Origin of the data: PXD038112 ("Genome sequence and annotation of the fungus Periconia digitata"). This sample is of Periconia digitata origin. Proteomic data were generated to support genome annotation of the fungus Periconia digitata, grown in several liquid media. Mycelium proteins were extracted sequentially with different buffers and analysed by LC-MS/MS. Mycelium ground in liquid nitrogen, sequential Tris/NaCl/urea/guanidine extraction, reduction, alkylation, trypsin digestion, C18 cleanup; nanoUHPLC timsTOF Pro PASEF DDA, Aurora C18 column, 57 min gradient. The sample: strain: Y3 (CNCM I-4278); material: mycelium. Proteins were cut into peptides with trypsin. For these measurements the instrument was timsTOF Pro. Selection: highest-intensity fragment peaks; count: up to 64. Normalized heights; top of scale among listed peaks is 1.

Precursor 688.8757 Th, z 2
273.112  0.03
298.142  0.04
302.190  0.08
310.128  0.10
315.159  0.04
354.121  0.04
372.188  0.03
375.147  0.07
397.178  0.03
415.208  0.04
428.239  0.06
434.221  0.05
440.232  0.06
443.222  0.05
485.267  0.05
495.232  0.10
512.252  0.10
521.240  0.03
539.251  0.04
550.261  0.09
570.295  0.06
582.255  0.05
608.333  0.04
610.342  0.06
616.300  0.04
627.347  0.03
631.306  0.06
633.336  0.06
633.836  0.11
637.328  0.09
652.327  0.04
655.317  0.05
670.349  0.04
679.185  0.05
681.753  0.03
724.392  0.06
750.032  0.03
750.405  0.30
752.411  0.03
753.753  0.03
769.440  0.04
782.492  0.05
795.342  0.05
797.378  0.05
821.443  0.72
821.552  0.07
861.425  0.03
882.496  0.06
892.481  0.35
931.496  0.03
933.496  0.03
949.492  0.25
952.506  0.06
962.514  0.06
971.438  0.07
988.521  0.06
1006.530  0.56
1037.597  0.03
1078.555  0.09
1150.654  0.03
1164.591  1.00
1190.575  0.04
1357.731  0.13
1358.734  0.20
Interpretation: LVSAGGAAAAIGGAYK
ID confidence: 99%
Other contenders: none close
Modified residues: none | Chemical formula: C61H101N17O19 | Bond coverage: 8 of 15 | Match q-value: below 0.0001 | Protein match: Uncharacterized protein (PDIGIT_LOCUS10659, A0A9W4UJW8) | Position in protein: 11-26 | Species: Periconia digitata | Measured neutral mass: 1375.737 Da | Order taken from the database: L1-V2, S3-A4, G12-K16
What each peak is: y6 at 608.333; y8 +AA at 750.405; y9 +A at 821.443; y10 +A at 892.481; y11 +G at 949.492; y12 +G at 1006.530; y14 +SA at 1164.591; b6 at 485.267; b8 +AA at 627.347; b11 +AAI at 882.496